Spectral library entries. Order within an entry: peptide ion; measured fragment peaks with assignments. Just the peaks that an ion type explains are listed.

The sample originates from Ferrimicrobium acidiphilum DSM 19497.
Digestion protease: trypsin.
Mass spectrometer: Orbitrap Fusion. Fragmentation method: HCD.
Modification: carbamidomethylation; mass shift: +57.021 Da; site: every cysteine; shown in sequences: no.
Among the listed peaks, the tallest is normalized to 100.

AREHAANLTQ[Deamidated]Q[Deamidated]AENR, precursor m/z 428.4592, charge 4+
175.118=9 [y1+]
247.627=5 [b4++]
272.137=5 [y2-NH3+]
283.145=10 [b5++]
289.162=24 [y2+]
318.664=17 [b6++]
375.686=100 [b7++]
401.181=5 [y3-NH3+]
418.208=21 [y3+]
432.228=30 [b8++]
473.747=42 [b9-H2O++]
482.755=10 [b9++]
489.242=38 [y4+]
494.246=10 [b4+]
538.269=8 [b10-H2O++]
547.275=9 [b10++]
565.286=7 [b5+]
600.276=8 [y5-H2O+]
618.286=24 [y5+]
636.323=10 [b6+]
729.315=11 [y6-H2O+]
747.329=21 [y6+]
750.364=24 [b7+]
835.458=4 [a8+]
863.454=6 [b8+]
P(correct): 99%